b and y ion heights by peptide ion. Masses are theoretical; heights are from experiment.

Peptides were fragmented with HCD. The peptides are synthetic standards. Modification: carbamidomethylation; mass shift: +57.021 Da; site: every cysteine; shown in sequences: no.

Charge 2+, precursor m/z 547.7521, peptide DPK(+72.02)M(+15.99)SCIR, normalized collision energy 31
175.119 999 y(1)
213.087 119 b(2)
288.203 159 y(2)
341.654 3 y(5)(2+)
413.203 671 b(3)
441.712 671 y(6)(2+)
448.234 35 y(3)
490.239 13 y(7)(2+)
560.238 69 b(4)
647.271 51 b(5)
882.417 26 y(6)
979.470 5 y(7)

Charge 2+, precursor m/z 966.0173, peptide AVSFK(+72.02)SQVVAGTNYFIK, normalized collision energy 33
147.113 215 y(1)
171.113 382 b(2)
258.145 288 b(3)
260.197 127 y(2)
405.213 55 b(4)
407.265 268 y(3)
570.329 256 y(4)
605.329 167 b(5)
684.372 180 y(5)
785.419 137 y(6)
820.420 81 b(7)
842.441 665 y(7)
913.478 999 y(8)
919.488 112 b(8)
1012.546 906 y(9)
1111.615 449 y(10)
1239.673 224 y(11)
1326.705 839 y(12)
1526.821 176 y(13)
1673.890 51 y(14)
1760.922 53 y(15)

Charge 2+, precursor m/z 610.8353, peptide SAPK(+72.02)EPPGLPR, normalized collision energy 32
159.076 143 b(2)
175.119 301 y(1)
256.129 13 b(3)
272.172 121 y(2)
293.148 14 b(5)(2+)
318.695 32 y(6)(2+)
385.256 2 y(3)
418.711 10 b(8)(2+)
456.245 28 b(4)
483.274 63 y(8)(2+)
523.779 14 b(10)(2+)
531.801 999 y(9)(2+)
539.330 48 y(5)
585.288 25 b(5)
636.383 703 y(6)
765.425 305 y(7)
779.393 32 b(7)
965.541 91 y(8)
1062.594 88 y(9)

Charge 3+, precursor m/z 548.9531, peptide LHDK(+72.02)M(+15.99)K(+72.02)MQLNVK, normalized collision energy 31
147.113 987 y(1)
246.181 290 y(2)
251.150 999 b(2)
357.168 41 b(5)(2+)
360.224 227 y(3)
366.177 138 b(3)
457.226 209 b(6)(2+)
473.308 194 y(4)
566.293 255 b(4)
601.367 292 y(5)
640.341 98 y(9)(2+)
732.407 629 y(6)
749.873 169 b(11)(2+)
913.445 222 b(6)
932.523 178 y(7)
1044.485 58 b(7)
1172.544 70 b(8)

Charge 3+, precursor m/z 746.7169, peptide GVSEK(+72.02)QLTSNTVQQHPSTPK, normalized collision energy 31
147.113 272 y(1)
157.097 902 b(2)
244.129 282 b(3)
244.166 787 y(2)
333.682 54 y(6)(2+)
345.213 112 y(3)
373.172 142 b(4)
432.245 64 y(4)
461.741 21 y(8)(2+)
511.275 124 y(9)(2+)
529.298 999 y(5)
561.799 98 y(10)(2+)
573.288 254 b(5)
609.304 61 b(11)(2+)
618.820 176 y(11)(2+)
662.336 320 y(12)(2+)
666.357 268 y(6)
701.346 70 b(6)
712.860 719 y(13)(2+)
769.402 554 y(14)(2+)
794.416 325 y(7)
814.430 19 b(7)
833.431 292 y(15)(2+)
855.426 27 b(15)(2+)
915.478 36 b(8)
922.474 518 y(8)
933.489 168 y(16)(2+)
997.993 78 b(18)(2+)
998.011 78 y(17)(2+)
1002.510 7 b(9)
1021.543 185 y(9)
1041.527 276 y(18)(2+)
1116.553 27 b(10)
1122.590 193 y(10)
1236.633 116 y(11)
1316.669 14 b(12)
1323.665 144 y(12)
1424.713 104 y(13)
1537.797 57 y(14)
1665.855 25 y(15)

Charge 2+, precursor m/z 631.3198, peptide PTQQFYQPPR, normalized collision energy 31
175.119 999 y(1)
199.108 60 b(2)
272.172 78 y(2)
327.166 37 b(3)
369.224 215 y(3)
455.225 56 b(4)
468.240 7 y(7)(2+)
497.283 62 y(4)
532.270 7 y(8)(2+)
602.293 73 b(5)
660.346 50 y(5)
765.357 14 b(6)
807.415 75 y(6)
893.415 14 b(7)
935.473 62 y(7)
1063.532 64 y(8)
1164.580 34 y(9)

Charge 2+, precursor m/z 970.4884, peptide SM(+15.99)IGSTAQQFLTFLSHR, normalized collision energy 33
175.119 999 y(1)
235.075 924 b(2)
312.178 399 y(2)
399.210 543 y(3)
405.180 235 b(4)
512.294 370 y(4)
659.362 298 y(5)
760.410 969 y(6)
873.494 471 y(7)
1020.562 647 y(8)
1148.621 516 y(9)
1276.680 582 y(10)
1347.717 481 y(11)
1448.765 360 y(12)
1535.797 307 y(13)
1592.818 630 y(14)
1705.902 272 y(15)

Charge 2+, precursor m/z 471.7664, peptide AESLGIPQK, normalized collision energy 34
147.113 63 y(1)
201.087 268 b(2)
275.171 43 y(2)
288.119 87 b(3)
328.211 4 y(6)(2+)
372.224 999 y(3)
436.248 4 y(8)(2+)
458.225 8 b(5)
485.308 36 y(4)
542.330 197 y(5)
571.309 5 b(6)
655.414 63 y(6)
742.446 211 y(7)
871.488 11 y(8)

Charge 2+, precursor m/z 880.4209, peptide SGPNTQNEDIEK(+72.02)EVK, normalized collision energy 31
145.061 67 b(2)
147.113 650 y(1)
242.114 115 b(3)
246.181 374 y(2)
356.156 24 b(4)
375.224 738 y(3)
457.204 525 b(5)
575.340 539 y(4)
585.263 321 b(6)
699.306 41 b(7)
702.846 23 y(11)(2+)
704.383 999 y(5)
808.394 621 y(13)(2+)
817.467 207 y(6)
828.348 85 b(8)
932.494 496 y(7)
1175.579 739 y(9)
1303.638 281 y(10)
1404.685 274 y(11)
1613.729 211 b(14)

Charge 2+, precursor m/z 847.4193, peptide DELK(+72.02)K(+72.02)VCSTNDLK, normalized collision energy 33
147.113 414 y(1)
245.077 999 b(2)
260.197 197 y(2)
358.161 203 b(3)
375.224 127 y(3)
558.277 356 b(4)
590.314 156 y(5)
677.346 347 y(6)

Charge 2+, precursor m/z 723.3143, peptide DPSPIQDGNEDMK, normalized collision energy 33
147.113 200 y(1)
213.087 487 b(2)
278.153 368 y(2)
300.119 498 b(3)
393.180 95 y(3)
397.172 87 b(4)
468.690 18 y(8)(2+)
510.256 53 b(5)
522.223 64 y(4)
525.232 24 y(9)(2+)
573.758 422 y(10)(2+)
617.274 85 y(11)(2+)
636.266 42 y(5)
638.314 34 b(6)
665.801 27 y(12)(2+)
693.287 394 y(6)
753.341 25 b(7)
808.314 517 y(7)
924.406 22 b(9)
936.373 573 y(8)
1049.457 321 y(9)
1146.510 999 y(10)
1168.475 31 b(11)
1233.542 241 y(11)

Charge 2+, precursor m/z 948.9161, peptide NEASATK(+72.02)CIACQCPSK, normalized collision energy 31
147.113 106 y(1)
234.145 90 y(2)
244.093 999 b(2)
315.130 589 b(3)
331.198 549 y(3)
402.162 179 b(4)
473.199 116 b(5)
574.247 79 b(6)
748.339 33 y(12)(2+)
774.363 47 b(7)
791.855 2 y(13)(2+)
875.863 9 b(15)(2+)
891.895 16 y(15)(2+)
1495.670 145 y(12)

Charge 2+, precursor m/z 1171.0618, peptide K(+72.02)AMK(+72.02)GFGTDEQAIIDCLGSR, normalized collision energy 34
175.119 214 y(1)
262.151 91 y(2)
272.160 743 b(2)
319.172 303 y(3)
403.201 999 b(3)
432.257 135 y(4)
603.317 63 b(4)
1534.717 212 y(14)
1738.807 283 y(16)